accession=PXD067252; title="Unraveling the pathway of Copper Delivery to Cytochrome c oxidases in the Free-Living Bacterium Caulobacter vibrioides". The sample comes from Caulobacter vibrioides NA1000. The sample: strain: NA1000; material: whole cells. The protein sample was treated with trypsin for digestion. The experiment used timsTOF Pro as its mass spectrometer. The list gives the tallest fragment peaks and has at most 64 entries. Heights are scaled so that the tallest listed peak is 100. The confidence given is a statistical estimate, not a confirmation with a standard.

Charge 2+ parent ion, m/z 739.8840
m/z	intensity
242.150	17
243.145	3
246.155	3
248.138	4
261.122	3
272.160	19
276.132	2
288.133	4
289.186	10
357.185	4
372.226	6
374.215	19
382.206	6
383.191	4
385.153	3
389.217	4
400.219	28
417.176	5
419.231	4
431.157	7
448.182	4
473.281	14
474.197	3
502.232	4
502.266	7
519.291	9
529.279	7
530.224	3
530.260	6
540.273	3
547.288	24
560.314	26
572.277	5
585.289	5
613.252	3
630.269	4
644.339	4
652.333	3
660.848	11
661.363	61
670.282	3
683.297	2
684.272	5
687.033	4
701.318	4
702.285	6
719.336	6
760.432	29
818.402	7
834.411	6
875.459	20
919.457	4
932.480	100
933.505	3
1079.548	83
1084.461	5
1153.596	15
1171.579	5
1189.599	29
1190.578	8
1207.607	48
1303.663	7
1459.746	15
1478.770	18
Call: SALQFGDVTSVQAR
Conf.: 99%
Molecular formula: C63H103N19O22 | Mass error: +0.6 ppm | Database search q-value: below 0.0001 | From protein: DUF2948 domain-containing protein (CCNA_02434, A0A0H3CAM6) | Location: 66-79
Interpreted peaks:
int LQ 242.150
y2 246.155
int QF-CO 248.138
b3 272.160
int QF 276.132
y3-NH3 357.185
a4 372.226
y3 374.215
b4-H2O 382.206
b4-NH3 383.191
int LQF 389.217
b4 400.219
int QFGD 448.182
y4 473.281
a5 519.291
b5-H2O 529.279
b5-NH3 530.260
y10^2 540.273
b5 547.288
y5 560.314
y6-NH3 644.339
y12-NH3^2 652.333
y12^2 660.848
y6 661.363
b7 719.336
y7 760.432
b8 818.402
y8 875.459
b9 919.457
y9 932.480
y10 1079.548
y11-H2O 1189.599
y11-NH3 1190.578
y11 1207.607
y12-NH3 1303.663